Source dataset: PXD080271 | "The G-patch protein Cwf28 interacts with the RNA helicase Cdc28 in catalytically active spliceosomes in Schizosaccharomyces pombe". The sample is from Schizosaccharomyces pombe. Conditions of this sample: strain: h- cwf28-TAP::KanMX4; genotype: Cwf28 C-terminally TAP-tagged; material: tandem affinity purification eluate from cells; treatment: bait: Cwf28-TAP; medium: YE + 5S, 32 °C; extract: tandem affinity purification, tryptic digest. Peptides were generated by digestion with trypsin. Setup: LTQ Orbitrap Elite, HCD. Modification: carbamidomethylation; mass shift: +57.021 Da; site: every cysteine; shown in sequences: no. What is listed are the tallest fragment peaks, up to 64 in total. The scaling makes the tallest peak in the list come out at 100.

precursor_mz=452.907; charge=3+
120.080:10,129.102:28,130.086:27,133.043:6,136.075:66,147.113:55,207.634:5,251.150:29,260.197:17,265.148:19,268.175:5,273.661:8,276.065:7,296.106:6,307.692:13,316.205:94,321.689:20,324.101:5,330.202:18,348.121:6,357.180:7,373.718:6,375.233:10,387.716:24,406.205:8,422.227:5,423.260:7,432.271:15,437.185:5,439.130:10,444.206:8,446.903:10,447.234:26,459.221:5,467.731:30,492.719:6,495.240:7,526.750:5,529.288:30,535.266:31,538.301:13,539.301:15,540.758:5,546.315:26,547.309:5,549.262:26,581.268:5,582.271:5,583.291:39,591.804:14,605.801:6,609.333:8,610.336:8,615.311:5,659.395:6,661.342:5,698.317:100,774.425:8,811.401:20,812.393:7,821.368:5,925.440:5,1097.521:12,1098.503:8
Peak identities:
147.113 y1
260.197 y2
423.260 y3
583.291 y4
698.317 y5
811.401 y6
406.205 y6 2+
925.440 y7
432.271 b3
546.315 b4
273.661 b4 2+
659.395 b5
330.202 b5 2+
774.425 b6
387.716 b6 2+
467.731 b7 2+
1097.521 b8
549.262 b8 2+
605.801 b9 2+
129.102 y1-H2O
130.086 y1-NH3
591.804 y9-H2O 2+
268.175 b2-NH3
207.634 b3-H2O 2+
529.288 b4-NH3
265.148 b4-NH3 2+
321.689 b5-NH3 2+
459.221 b7-NH3 2+
446.903 p-H2O 3+
447.234 p-NH3 3+
276.065 internal DC
296.106 internal CY-CO
324.101 internal CY
437.185 internal CYL
439.130 internal DCY
120.080 immonium F
133.043 immonium C(cam)
136.075 immonium Y
Interpretation: RKFNIDCYLK (0.99)
Modified residues: only the fixed ones
Elemental formula: C61H97N17O16S
Calculated mass: 1355.7020 Da
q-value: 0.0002
Protein: Elongator complex protein 1 (elp1, O59704)